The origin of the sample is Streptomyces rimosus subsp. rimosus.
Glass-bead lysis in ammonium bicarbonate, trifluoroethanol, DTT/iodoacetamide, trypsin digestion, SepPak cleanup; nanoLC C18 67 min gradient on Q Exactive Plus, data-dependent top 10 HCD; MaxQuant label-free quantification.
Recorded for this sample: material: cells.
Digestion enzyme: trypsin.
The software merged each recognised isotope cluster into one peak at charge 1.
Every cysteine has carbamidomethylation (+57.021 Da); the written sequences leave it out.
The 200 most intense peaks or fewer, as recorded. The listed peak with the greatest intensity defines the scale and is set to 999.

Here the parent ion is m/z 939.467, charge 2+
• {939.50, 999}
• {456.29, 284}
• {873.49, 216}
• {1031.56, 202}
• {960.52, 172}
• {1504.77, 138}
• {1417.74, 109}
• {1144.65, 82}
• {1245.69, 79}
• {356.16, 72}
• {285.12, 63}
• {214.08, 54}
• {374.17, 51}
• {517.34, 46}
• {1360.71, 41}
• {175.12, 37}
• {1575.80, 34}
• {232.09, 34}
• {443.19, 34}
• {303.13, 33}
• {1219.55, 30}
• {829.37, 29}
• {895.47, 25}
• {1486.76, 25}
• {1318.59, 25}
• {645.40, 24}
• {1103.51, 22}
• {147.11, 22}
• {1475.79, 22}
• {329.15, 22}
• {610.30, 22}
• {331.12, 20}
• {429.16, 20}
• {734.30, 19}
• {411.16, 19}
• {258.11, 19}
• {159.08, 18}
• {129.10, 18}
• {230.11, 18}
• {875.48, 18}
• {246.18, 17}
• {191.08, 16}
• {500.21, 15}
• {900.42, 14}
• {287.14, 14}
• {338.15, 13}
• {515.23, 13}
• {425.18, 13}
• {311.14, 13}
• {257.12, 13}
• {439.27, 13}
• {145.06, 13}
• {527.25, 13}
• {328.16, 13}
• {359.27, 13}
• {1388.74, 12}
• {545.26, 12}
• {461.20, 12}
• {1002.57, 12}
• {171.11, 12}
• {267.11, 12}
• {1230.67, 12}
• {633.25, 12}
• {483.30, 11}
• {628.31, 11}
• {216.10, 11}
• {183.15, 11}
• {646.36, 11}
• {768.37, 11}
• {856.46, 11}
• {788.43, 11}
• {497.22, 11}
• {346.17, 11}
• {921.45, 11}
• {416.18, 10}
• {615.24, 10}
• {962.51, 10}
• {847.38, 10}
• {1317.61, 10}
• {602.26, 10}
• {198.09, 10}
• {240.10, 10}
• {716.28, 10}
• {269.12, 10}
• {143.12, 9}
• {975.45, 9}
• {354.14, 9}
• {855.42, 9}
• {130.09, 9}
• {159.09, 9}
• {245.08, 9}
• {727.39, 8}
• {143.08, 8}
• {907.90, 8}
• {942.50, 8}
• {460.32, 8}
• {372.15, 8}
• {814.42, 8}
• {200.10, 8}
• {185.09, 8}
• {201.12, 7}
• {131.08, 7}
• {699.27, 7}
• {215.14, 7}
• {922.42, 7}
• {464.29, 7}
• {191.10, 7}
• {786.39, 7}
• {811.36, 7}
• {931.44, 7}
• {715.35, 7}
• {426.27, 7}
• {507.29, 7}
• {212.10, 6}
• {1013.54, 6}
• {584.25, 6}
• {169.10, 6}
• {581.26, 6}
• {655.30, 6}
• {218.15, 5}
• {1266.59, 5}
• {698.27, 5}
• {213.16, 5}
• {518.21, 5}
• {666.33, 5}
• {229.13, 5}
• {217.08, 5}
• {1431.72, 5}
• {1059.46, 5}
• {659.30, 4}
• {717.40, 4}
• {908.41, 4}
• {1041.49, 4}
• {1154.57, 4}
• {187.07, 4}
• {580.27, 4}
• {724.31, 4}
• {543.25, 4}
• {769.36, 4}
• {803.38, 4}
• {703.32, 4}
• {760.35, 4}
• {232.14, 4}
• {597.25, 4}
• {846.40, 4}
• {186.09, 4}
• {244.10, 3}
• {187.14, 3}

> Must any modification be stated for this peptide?
No, nothing to report.

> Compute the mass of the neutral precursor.
From (m/z − 1.00728) × 2 we get 1876.919 Da.

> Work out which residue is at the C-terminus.
That is lysine (K).

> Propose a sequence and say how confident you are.
  SGSAASGDTLASPMQGTIVK: 0.99

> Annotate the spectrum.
[(873.49, "y8+"), (1031.56, "y10+"), (960.52, "y9+"), (1504.77, "y15+"), (1417.74, "y14+"), (1144.65, "y11+"), (1245.69, "y12+"), (356.16, "b5-H2O+"), (285.12, "b4-H2O+"), (214.08, "b3-H2O+"), (374.17, "b5+"), (517.34, "y5+"), (1360.71, "y13+"), (1575.80, "y16+"), (232.09, "b3+"), (443.19, "b6-H2O+"), (303.13, "b4+"), (829.37, "b10-H2O+"), (1486.76, "y15-H2O+"), (645.40, "y6+"), (147.11, "y1+"), (331.12, "int(ASGD)"), (734.30, "b9+"), (159.08, "int(SA)"), (129.10, "y1-H2O+"), (230.11, "int(SAA)"), (246.18, "y2+"), (500.21, "b7-H2O+"), (900.42, "b11-H2O+"), (287.14, "int(QGT)"), (515.23, "int(PMQGT)"), (145.06, "b2+"), (359.27, "y3+"), (461.20, "b6+"), (633.25, "b8+"), (628.31, "int(PMQGTI)"), (216.10, "int(GSA)"), (856.46, "y8-NH3+"), (346.17, "a5+"), (615.24, "b8-H2O+"), (847.38, "b10+"), (198.09, "int(GSA-H2O)"), (716.28, "b9-H2O+"), (269.12, "int(QGT-H2O)"), (130.09, "y1-NH3+"), (143.08, "int(AA)"), (942.50, "y9-H2O+"), (460.32, "y4+"), (185.09, "int(SP)"), (131.08, "int(SA-CO)"), (215.14, "int(TL)"), (212.10, "int(SAA-H2O)"), (1013.54, "y10-H2O+"), (213.16, "int(IV)"), (217.08, "int(DT)"), (187.14, "int(TL-CO)")]

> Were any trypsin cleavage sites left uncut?
None were missed.

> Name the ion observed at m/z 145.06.
m/z 145.06 represents b2+, namely the first 2 residues (SG), charge 1+.

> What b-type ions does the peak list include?
b2, b3, b4, b5, b6, b8, b9 and b10.

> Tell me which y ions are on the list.
y1, y2, y3, y4, y5, y6, y8, y9, y10, y11, y12, y13, y14, y15 and y16.